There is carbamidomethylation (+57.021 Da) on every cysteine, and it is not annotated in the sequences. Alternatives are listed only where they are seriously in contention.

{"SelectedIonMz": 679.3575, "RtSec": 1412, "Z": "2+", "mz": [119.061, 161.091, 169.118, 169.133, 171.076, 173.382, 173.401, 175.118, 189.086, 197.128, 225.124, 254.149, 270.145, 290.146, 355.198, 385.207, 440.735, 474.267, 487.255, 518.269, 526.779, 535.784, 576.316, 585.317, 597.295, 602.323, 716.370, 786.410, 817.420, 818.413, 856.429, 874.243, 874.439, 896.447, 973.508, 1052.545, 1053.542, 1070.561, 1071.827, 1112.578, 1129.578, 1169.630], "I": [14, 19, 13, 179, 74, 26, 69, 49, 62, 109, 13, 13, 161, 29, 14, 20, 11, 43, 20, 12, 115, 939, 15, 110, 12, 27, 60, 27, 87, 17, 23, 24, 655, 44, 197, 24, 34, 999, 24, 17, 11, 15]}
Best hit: STVPVGTNQAIDR - 0.99
Mods: none
Chemical formula: C56H96N18O21
Calculated monoisotopic mass: 1356.6997 Da
Share of listed intensity explained: 93%
Bond coverage: 10 of 12
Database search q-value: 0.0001
Measured neutral mass: 1356.700 Da
Fragment assignments:
175.118: y1
290.146: y2
474.267: y4
602.323: y5
716.370: y6
817.420: y7
874.439: y8
973.508: y9
487.255: y9(2+)
1070.561: y10
535.784: y10(2+)
1169.630: y11
585.317: y11(2+)
189.086: b2
385.207: b4
856.429: y8-H2O
1052.545: y10-H2O
1053.542: y10-NH3
526.779: y10-H2O(2+)
576.316: y11-H2O(2+)
171.076: b2-H2O
270.145: b3-H2O
161.091: a2
169.133: VP-CO internal
197.128: VP internal
254.149: PVG internal
355.198: PVGT internal
597.295: PVGTNQ internal

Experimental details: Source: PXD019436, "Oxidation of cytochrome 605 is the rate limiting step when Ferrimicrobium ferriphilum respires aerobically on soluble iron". Sample organism: Ferrimicrobium acidiphilum DSM 19497. Conditions of this sample: run type: fraction series; strain: DSM 19497; material: cells; fraction: basic reverse phase fraction 04. Protease for the digest: trypsin. Instrument = Orbitrap Fusion; fragmentation = HCD.